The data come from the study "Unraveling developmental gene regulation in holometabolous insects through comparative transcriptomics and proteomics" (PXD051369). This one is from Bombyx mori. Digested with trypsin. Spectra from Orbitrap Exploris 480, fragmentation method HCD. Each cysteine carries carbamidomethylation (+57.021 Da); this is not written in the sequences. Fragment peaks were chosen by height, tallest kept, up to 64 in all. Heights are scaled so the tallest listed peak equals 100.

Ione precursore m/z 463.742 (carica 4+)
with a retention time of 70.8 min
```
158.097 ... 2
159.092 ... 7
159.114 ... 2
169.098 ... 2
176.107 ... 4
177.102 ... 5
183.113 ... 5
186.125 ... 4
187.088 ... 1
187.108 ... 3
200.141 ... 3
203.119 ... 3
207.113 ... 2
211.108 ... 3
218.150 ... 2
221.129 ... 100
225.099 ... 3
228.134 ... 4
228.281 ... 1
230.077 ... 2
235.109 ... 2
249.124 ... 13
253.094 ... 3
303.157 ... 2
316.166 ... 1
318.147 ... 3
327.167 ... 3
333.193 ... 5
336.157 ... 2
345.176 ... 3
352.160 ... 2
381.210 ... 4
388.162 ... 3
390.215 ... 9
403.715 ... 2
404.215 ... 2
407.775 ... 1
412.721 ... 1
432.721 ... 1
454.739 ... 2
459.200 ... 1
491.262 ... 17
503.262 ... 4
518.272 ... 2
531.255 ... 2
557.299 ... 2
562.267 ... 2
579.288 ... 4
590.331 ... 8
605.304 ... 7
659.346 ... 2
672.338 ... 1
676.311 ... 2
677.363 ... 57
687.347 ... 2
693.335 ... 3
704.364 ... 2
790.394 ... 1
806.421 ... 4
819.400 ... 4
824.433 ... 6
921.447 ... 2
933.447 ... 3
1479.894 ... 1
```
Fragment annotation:
218.150: y_2 +AK
381.210: y_3 +Y
518.272: y_4 +H
605.304: y_5 +S
303.157: y_5^2+
704.364: y_6 +V
819.400: y_7 +D
933.447: y_8 +N
228.134: b_2 +LN
579.288: b_5 +VDH
806.421: b_7 +LN
403.715: b_7^2+
687.347: y_6-NH3
211.108: b_2-NH3
562.267: b_5-NH3
200.141: a_2
Top candidate: LNVDHLNINDVSHYAK [fairly confident]
Mods: none
Matched intensity: 13%
Backbone bonds with an ion: 10 of 15
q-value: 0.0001
Protein match: Uncharacterized protein (A0A8R2AKT2)
Species: Bombyx mori
Measured neutral mass: 1850.939 Da
Residues the ladder does not order: L1-N2, V3-H5, L6-N7, A15-K16
Probable second peptide in the scan: TFSVTGWK [z=2] - b_2 249.124, y_2 333.193, b_3 336.157, y_3 390.215, y_4 491.262, y_5 590.331, y_6 677.363, y_7 824.433